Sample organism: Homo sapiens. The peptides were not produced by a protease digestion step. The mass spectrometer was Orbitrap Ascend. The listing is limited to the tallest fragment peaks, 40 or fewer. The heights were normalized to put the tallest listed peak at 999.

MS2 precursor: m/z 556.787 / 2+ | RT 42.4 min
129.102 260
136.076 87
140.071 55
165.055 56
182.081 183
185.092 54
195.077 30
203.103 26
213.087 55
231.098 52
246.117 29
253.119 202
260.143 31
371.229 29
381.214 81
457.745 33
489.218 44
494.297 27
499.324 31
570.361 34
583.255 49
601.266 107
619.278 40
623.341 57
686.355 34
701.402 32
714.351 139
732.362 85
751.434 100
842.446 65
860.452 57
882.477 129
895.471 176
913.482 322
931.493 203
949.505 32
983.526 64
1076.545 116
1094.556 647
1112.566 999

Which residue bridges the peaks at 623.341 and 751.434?
Measured gap 128.093 versus residue mass 128.095: a match to lysine (K).

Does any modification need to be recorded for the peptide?
Negative.

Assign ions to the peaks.
m/z 182.081: y1
m/z 253.119: y2
m/z 381.214: y3
m/z 494.297: y4
m/z 623.341: y5
m/z 751.434: y6
m/z 882.477: y7
m/z 983.526: y8
m/z 231.098: b2
m/z 619.278: b5
m/z 732.362: b6
m/z 860.452: b7
m/z 931.493: b8
m/z 213.087: b2-H2O
m/z 601.266: b5-H2O
m/z 714.351: b6-H2O
m/z 842.446: b7-H2O
m/z 913.482: b8-H2O
m/z 203.103: a2
m/z 1112.566: precursor
m/z 260.143: MK internal
m/z 371.229: KEL internal
m/z 499.324: KELK internal
m/z 136.076: imm Y

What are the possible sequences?
* ETMKELKAY (almost certain)

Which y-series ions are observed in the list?
y1, y2, y3, y4, y5, y6, y7 and y8.

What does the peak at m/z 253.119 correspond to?
m/z 253.119 is assigned as y2, that is, the last 2 residues (AY), charge 1+.

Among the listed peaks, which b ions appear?
b2, b5, b6, b7 and b8.